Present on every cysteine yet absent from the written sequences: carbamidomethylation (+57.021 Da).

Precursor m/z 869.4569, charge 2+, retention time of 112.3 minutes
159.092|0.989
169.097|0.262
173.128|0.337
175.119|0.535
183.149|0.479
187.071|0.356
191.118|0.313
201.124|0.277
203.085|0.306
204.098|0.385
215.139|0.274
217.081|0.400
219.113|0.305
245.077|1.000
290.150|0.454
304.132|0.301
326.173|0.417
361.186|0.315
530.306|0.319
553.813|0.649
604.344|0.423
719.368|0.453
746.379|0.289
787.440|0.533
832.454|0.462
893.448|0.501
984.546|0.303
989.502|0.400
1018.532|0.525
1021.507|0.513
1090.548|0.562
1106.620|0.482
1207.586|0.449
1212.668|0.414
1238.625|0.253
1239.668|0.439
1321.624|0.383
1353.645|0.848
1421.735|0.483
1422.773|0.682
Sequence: DEAPLDLTRPAIELAN
Assignment confidence: 75%
Also possible: other, 25%
Explained peaks:
159.092|0.989 "n/a"
169.097|0.262 "n/a"
173.128|0.337 "n/a"
175.119|0.535 "n/a"
183.149|0.479 "n/a"
187.071|0.356 "y2-NH3"
191.118|0.313 "n/a"
201.124|0.277 "n/a"
203.085|0.306 "n/a"
204.098|0.385 "y2"
215.139|0.274 "n/a"
217.081|0.400 "a2"
219.113|0.305 "n/a"
245.077|1.000 "b2"
290.150|0.454 "n/a"
304.132|0.301 "n/a"
326.173|0.417 "int(PLD)"
361.186|0.315 "n/a"
530.306|0.319 "n/a"
553.813|0.649 "n/a"
604.344|0.423 "n/a"
719.368|0.453 "n/a"
746.379|0.289 "n/a"
787.440|0.533 "n/a"
832.454|0.462 "n/a"
893.448|0.501 "n/a"
984.546|0.303 "y9"
989.502|0.400 "n/a"
1018.532|0.525 "n/a"
1021.507|0.513 "n/a"
1090.548|0.562 "b10-H2O"
1106.620|0.482 "n/a"
1207.586|0.449 "n/a"
1212.668|0.414 "y11"
1238.625|0.253 "n/a"
1239.668|0.439 "n/a"
1321.624|0.383 "n/a"
1353.645|0.848 "n/a"
1421.735|0.483 "b13"
1422.773|0.682 "y13"

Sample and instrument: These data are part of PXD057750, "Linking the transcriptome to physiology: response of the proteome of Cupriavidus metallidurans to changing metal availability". Taxon: Cupriavidus metallidurans CH34. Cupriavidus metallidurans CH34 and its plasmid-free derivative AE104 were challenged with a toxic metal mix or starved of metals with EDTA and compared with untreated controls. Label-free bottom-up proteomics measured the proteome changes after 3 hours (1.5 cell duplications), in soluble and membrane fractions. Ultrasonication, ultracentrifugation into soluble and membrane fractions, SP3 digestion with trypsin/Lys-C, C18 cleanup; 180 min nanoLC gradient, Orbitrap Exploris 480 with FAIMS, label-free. Recorded for this sample: medium: Tris-buffered mineral salt medium with sodium gluconate. Protease used: trypsin. The measurements used Orbitrap Exploris 480 as the mass spectrometer and HCD for fragmentation.